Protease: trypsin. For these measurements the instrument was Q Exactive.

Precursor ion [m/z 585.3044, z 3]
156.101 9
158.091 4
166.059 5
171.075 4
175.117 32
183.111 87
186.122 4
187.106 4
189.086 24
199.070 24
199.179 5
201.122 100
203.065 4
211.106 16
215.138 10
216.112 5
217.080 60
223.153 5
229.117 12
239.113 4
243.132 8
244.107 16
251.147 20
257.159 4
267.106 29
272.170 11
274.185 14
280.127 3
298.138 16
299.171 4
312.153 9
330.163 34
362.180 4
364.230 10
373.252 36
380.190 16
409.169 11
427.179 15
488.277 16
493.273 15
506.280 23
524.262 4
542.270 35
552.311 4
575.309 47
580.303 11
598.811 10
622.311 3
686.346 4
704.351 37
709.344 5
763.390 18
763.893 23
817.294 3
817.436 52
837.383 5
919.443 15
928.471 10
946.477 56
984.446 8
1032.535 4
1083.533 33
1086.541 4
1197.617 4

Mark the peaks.
- 175.117: y1
- 274.185: y2
- 373.252: y3
- 488.277: y4
- 575.309: y5
- 704.351: y6
- 817.436: y7
- 946.477: y8
- 1083.533: y9
- 542.270: y9++
- 598.811: y10++
- 763.390: y13++
- 229.117: b2
- 158.091: y1-NH3
- 257.159: y2-NH3
- 686.346: y6-H2O
- 928.471: y8-H2O
- 211.106: b2-H2O
- 298.138: b3-H2O
- 427.179: b4-H2O
- 919.443: b8-H2O
- 1032.535: b9-H2O
- 201.122: a2
- 187.106: internal VS
- 189.086: internal SE-CO
- 199.070: internal SE-H2O
- 203.065: internal SD
- 215.138: internal EL-CO
- 217.080: internal SE
- 223.153: internal LH-CO
- 239.113: internal HE-CO
- 243.132: internal EL
- 251.147: internal LH
- 267.106: internal HE
- 312.153: internal SEL-H2O
- 330.163: internal SEL
- 362.180: internal LHE-H2O
- 364.230: internal LLH
- 380.190: internal LHE
- 493.273: internal ELLH
- 763.893: y13++ 13C

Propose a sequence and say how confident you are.
EVSELLHELESDVVR - confident

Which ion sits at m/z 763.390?
Ion: y13++. m/z: 763.390. Corresponds to the last 13 residues (SELLHELESDVVR), charge 2+.

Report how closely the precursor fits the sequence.
The expected m/z is 585.3037, making the error +1.1 ppm.

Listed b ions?
b2.